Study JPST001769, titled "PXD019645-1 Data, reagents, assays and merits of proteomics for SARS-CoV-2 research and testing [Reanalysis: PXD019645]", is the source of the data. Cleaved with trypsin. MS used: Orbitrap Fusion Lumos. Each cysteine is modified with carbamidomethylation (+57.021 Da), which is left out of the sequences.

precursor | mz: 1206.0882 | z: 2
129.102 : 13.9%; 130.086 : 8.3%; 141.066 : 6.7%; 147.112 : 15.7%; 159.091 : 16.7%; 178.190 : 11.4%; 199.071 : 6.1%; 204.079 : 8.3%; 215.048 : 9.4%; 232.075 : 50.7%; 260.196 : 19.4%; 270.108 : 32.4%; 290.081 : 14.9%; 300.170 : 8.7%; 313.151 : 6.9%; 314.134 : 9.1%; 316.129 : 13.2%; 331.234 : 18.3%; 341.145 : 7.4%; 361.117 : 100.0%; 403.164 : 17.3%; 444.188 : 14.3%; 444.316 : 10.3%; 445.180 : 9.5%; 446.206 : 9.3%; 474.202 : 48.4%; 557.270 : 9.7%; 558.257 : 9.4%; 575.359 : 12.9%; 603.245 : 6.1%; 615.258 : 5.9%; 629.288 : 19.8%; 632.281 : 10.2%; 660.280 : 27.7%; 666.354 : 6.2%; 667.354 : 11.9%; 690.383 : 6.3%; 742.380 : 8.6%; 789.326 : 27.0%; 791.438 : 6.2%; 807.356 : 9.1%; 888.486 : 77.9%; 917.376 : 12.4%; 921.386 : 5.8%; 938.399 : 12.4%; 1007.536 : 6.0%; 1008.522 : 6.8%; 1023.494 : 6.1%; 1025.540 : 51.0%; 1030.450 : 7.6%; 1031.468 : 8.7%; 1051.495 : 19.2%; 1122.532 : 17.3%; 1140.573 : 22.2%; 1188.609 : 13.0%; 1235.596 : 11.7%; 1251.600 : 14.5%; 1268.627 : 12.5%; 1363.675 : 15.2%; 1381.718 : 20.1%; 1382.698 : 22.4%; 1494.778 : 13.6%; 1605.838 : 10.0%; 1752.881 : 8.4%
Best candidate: ACELWEQILQDHPTDMLALK
Assignment confidence: 99%
Mods: only the fixed ones
Calculated mass: 2410.1661 Da
Share of listed intensity explained: 72%
Cleavages seen: 18 of 19
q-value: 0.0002
Stretches of unproven order: A1-C2
Identified fragments:
m/z 129.102: y1-H2O
m/z 130.086: y1-NH3
m/z 147.112: y1
m/z 159.091: Imm-W
m/z 204.079: a2
m/z 232.075: b2
m/z 260.196: y2
m/z 290.081: int. CE
m/z 300.170: int. LW
m/z 314.134: int. PTD
m/z 316.129: int. WE
m/z 331.234: y3
m/z 361.117: b3
m/z 403.164: int. CEL
m/z 444.188: int. WEQ
m/z 444.316: y4
m/z 446.206: a4
m/z 474.202: b4
m/z 557.270: int. LWEQ
m/z 558.257: int. ELWE
m/z 575.359: y5
m/z 632.281: a5
m/z 660.280: b5
m/z 690.383: y6
m/z 789.326: b6
m/z 791.438: y7
m/z 888.486: y8
m/z 917.376: b7
m/z 1007.536: y9-H2O
m/z 1008.522: y9-NH3
m/z 1025.540: y9
m/z 1030.450: b8
m/z 1140.573: y10
m/z 1251.600: y11-NH3
m/z 1268.627: y11
m/z 1381.718: y12
m/z 1494.778: y13
m/z 1605.838: y14-NH3